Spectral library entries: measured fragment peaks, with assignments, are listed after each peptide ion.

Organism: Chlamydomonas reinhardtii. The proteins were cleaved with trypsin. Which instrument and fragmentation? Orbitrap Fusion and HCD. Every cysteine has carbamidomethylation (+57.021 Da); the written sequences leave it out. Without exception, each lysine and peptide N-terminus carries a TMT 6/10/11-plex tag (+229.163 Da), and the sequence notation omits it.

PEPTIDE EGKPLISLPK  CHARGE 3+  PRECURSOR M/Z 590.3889
173.465 2
173.484 2
230.170 16 cleaved tag
316.200 9
318.213 3
319.210 4
331.219 3 a1
359.213 5 b1
373.253 4
376.274 6 y1
387.249 17 b3(2+)
472.326 2
473.329 69 y2
478.321 9
491.824 3
492.319 29 b5(2+)
534.864 14
548.361 2
548.860 33 b6(2+)
566.689 2
570.390 3
571.380 2
571.705 2
578.380 3
583.369 6 b7-H2O(2+)
583.878 3
584.386 10 p-H2O(3+)
586.415 8 y3
592.377 38 b7(2+)
616.363 5
618.377 2
619.374 3
634.921 13
639.910 7 b8-H2O(2+)
648.419 2
648.921 37 b8(2+)
673.446 31 y4
677.467 2 y8(2+)
705.977 9 y9(2+)
706.477 9 y9(2+) M+1
706.967 3
745.500 2 a3
770.499 15
773.495 7 b3
786.531 11 y5
797.507 3
799.016 3
806.025 9
806.517 100
809.011 6
900.610 2
983.632 2 b5
996.667 18 y7
1096.717 3 b6
1139.698 3
1141.703 2
1143.705 2
1183.750 5 b7
1268.828 2
1296.815 6
1297.842 4
1454.892 5
1458.945 2
1460.911 2
Estimated confidence: high

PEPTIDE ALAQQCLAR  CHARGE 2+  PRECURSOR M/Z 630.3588
122.841 3
133.043 4 imm C(cam)
158.092 3 y1-NH3
173.472 3
175.119 20 y1
195.113 3
223.108 4
229.129 5 y2-NH3
230.170 21 cleaved tag
240.135 18
246.157 2 y2
268.129 31
273.213 7 a1
301.207 18 b1
307.199 3
315.711 2
342.214 2 y3-NH3
359.242 2 y3
371.225 5
376.276 8
379.741 4
381.213 8
386.298 4 a2
405.737 6
414.291 13 b2
451.243 4
463.308 15
468.245 3
485.329 15 b3
502.243 2 y4-NH3
519.269 3 y4
578.336 12
584.855 6
609.349 4
613.389 16 b4
621.349 4 p-H2O(2+)
621.846 11 p-NH3(2+)
647.328 4 y5
649.373 6
706.393 18
713.450 2 a5
725.364 2
741.449 15 b5
775.391 10 y6
793.427 18
810.466 6
844.438 2
846.425 23 y7
862.453 3
873.482 4 a6
880.459 31
884.454 2 b6-NH3
901.478 16 b6
959.511 28 y8
986.560 3
993.542 9
1014.563 12 b7
1030.546 17
1085.594 10 b8
1087.562 4
1088.567 5
1102.581 35
1104.595 42
1105.592 100
Estimated confidence: high

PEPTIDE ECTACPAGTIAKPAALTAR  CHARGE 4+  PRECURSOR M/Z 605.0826
133.043 32 imm C(cam)
136.076 9
141.102 7 internal-PA-CO
169.097 6 internal-PA
173.475 4
175.119 5 y1
224.103 4
226.120 3 internal-PAG
230.171 12 cleaved tag
256.140 7
301.645 3
309.155 4
310.649 3
327.166 4 internal-PAGT
337.163 8
346.167 4
359.213 4 b1
380.679 3
406.248 7
429.304 4 internal-AK
434.777 5
489.285 4
519.246 8 b2
522.993 4 y14(3+)
528.840 7 y8(2+)
542.391 3 internal-IAK
564.359 27 y9(2+)
592.296 4 a3
600.397 4
602.281 9 b3-H2O
620.292 31 b3
620.902 17 y10(2+)
647.307 3
663.331 9 a4
671.429 25 y11(2+)
673.318 4 b4-H2O
690.329 4
690.935 8 y12-H2O(2+)
691.329 74 b4
699.417 44 y7
699.937 65 y12(2+)
726.453 6 y13-H2O(2+)
735.456 34 y13(2+)
760.352 13
772.479 14
774.977 21 y14-H2O(2+)
783.487 4
783.982 100 y14(2+)
823.365 16 a5
829.501 18
851.360 50 b5
864.003 6 y15(2+)
864.495 8
868.547 5
995.573 13
1013.582 6
1019.447 3 b7
1127.708 5 y9
1159.506 3 b9-H2O
1241.742 3
1243.755 3
1409.832 5
1411.818 4
1412.842 4
Estimated confidence: high